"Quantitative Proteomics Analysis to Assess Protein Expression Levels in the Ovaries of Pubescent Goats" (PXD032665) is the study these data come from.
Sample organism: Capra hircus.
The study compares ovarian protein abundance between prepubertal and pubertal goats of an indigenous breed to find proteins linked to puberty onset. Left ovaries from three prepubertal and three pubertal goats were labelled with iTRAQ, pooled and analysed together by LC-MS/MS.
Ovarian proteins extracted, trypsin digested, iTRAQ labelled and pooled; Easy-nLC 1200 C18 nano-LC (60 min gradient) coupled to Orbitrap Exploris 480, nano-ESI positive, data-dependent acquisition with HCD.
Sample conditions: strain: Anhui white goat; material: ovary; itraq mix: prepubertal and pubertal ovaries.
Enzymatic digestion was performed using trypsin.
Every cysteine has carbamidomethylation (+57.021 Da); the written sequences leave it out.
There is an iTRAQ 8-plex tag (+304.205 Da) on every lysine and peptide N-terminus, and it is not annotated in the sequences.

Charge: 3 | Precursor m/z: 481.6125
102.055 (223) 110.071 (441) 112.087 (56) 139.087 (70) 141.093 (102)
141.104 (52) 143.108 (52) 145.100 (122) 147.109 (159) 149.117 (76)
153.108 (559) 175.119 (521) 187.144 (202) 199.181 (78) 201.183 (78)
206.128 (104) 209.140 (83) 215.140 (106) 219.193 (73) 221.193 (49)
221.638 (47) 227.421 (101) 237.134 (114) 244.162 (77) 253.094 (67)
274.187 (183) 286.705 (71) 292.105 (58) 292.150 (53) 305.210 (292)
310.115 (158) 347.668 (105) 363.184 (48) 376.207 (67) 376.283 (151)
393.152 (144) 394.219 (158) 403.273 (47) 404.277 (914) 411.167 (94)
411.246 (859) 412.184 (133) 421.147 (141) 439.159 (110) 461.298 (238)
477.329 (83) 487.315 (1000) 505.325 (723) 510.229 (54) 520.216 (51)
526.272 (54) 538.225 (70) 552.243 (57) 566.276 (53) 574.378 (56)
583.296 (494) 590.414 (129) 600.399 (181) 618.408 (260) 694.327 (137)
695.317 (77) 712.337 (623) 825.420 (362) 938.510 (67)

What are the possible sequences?
  VTLLEGDHVR	99%

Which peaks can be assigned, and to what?
immonium E at 102.055; immonium H at 110.071; immonium R-NH3 at 112.087; y1 at 175.119; int TL-CO at 187.144; y3 2+ at 206.128; int HV-CO at 209.140; int TL at 215.140; int HV at 237.134; int DH at 253.094; y2 at 274.187; y5 2+ at 292.150; intact tag at 305.210; int GDH at 310.115; y6-H2O 2+ at 347.668; a1 at 376.283; y3-NH3 at 394.219; b1 at 404.277; y3 at 411.246; int EGDH at 439.159; a2 at 477.329; b2-H2O at 487.315; b2 at 505.325; y4 at 526.272; y5 at 583.296; a3 at 590.414; b3-H2O at 600.399; b3 at 618.408; y6-H2O at 694.327; y6-NH3 at 695.317; y6 at 712.337; y7 at 825.420; y8 at 938.510

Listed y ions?
y1, y2, y3, y4, y5, y6, y7 and y8.

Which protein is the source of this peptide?
Cold shock domain-containing protein E1 (CSDE1, A0A452EZ54), residues 354 to 363 (shared; other genes: 3).

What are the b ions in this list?
b1, b2 and b3.

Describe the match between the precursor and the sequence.
The calculated m/z comes out at 481.6138, for an error of -2.7 ppm.